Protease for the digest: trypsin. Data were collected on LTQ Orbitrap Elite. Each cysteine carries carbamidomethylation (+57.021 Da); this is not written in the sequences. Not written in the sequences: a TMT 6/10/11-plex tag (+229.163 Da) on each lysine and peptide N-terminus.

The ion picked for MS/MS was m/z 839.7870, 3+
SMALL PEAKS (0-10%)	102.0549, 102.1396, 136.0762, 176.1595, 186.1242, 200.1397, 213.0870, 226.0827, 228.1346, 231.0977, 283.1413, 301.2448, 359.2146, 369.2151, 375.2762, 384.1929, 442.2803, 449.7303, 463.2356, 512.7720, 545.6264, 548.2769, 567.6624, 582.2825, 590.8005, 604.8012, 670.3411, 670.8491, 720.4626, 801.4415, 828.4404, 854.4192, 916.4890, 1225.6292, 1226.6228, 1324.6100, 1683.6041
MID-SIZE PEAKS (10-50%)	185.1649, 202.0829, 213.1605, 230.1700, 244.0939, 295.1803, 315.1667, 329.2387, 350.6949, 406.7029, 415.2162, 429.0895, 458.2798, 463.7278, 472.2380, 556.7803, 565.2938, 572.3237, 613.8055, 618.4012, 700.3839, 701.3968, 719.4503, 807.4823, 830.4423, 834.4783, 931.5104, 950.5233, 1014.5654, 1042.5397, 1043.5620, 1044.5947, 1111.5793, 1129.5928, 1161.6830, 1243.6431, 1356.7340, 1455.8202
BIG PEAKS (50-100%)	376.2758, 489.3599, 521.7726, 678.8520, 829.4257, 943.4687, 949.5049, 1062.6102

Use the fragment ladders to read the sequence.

The precursor has m/z 839.7870 and charge 3+, which gives a neutral mass of 2516.339 Da.

y series (read from the C-terminus; start 19.018, water plus a proton):
y1 376.2758: +357.2580 = K(+229.16)
y2 489.3599: +113.0841 = L/I
y3 618.4012: +129.0413 = E
y4 719.4503: +101.0491 = T
y5 834.4783: +115.0280 = D
y6 949.5049: +115.0266 = D
Between the last y ion and the whole peptide (MH+): 1567.84 = a gap, left open

The b series is read from the N-terminus and starts from a proton (1.007):
b1 329.2387: +328.2314 = V with the terminal +229.16
b2 458.2798: +129.0411 = E
b3 572.3237: +114.0439 = N
b4 700.3839: +128.0602 = Q
b5 829.4257: +129.0418 = E
b6 943.4687: +114.0430 = N
b7 1042.5397: +99.0710 = V

b 1042.5397 plus y 949.5049 differs from the neutral mass plus two protons by 526.31 = a gap, left open

Combined: VENQENV[526.31]DDTELK. These steps give only the mass of each gap. L stands for leucine or isoleucine, which have the same mass.

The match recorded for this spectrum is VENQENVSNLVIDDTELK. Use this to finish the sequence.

- SNLVI: calculated 526.311, observed 526.31
Whole peptide: calculated 2516.338 Da, measured 2516.339.

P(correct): 99%
What each peak is: immonium E = 102.05, internal LV-CO = 185.16, internal NL-CO = 200.14, internal SN = 202.08, internal TE-H2O = 213.09, internal LV = 213.16, internal EN-H2O = 226.08, internal NL = 228.13, tag ion = 230.17, internal TE = 231.10, internal EN = 244.09, a1 = 301.24, internal SNL = 315.17, b1 = 329.24, y1 = 376.28, b2 = 458.28, y2 = 489.36, b3 = 572.32, y3 = 618.40, b4 = 700.38, y4 = 719.45, b5 = 829.43, y5 = 834.48, b6 = 943.47, y6 = 949.50, b7 = 1042.54